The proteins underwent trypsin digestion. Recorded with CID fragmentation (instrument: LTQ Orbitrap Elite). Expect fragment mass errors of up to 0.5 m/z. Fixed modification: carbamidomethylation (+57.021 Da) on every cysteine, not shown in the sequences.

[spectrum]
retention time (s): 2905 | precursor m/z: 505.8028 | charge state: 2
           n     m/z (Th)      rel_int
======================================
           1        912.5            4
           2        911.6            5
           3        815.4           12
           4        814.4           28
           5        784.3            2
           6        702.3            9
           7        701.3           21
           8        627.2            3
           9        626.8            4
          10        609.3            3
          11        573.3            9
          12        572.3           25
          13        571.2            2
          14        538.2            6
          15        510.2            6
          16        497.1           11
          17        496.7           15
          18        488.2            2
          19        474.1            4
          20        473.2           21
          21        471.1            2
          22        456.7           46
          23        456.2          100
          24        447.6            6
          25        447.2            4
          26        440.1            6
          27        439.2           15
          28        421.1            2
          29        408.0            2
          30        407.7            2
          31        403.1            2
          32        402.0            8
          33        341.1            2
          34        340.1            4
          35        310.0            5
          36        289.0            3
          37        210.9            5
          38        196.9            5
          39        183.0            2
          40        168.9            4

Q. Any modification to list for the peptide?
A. No, nothing to report.

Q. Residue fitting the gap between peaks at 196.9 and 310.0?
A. They sit 113.1 apart, and that matches leucine or isoleucine (L/I) (residue mass 113.1).

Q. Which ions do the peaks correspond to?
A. 289.0 is y(2) +NR, 402.0 is y(3) +L, 473.2 is y(4) +A, 572.3 is y(5) +V, 701.3 is y(6) +E, 814.4 is y(7) +L, 407.7 is y(7)++, 911.6 is y(8) +P, 456.2 is y(8)++, 196.9 is b(2) +VP, 310.0 is b(3) +L, 439.2 is b(4) +E, 538.2 is b(5) +V, 609.3 is b(6) +A, 421.1 is b(4)-H2O, 510.2 is a(5), 496.7 is p-H2O++, 403.1 is y(3) M+1, 440.1 is b(4) M+1, 474.1 is y(4) M+1, 573.3 is y(5) M+1, 702.3 is y(6) M+1, 815.4 is y(7) M+1, 912.5 is y(8) M+1

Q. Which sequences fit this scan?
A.
1. VPLEVALNR [near certain]

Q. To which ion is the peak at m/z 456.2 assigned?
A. The ion observed at m/z 456.2 is y(8)++. It represents the last 8 residues (PLEVALNR), charge 2+.

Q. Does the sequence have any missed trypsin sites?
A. Missed sites: 0.

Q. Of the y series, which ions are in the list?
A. y2, y3, y4, y5, y6, y7 and y8.

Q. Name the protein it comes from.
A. M3 family oligoendopeptidase (EHI47_29690, A0A444HP21, Rhizobium leguminosarum), residues 213 to 221; the same sequence is also encoded elsewhere (other genes: 7).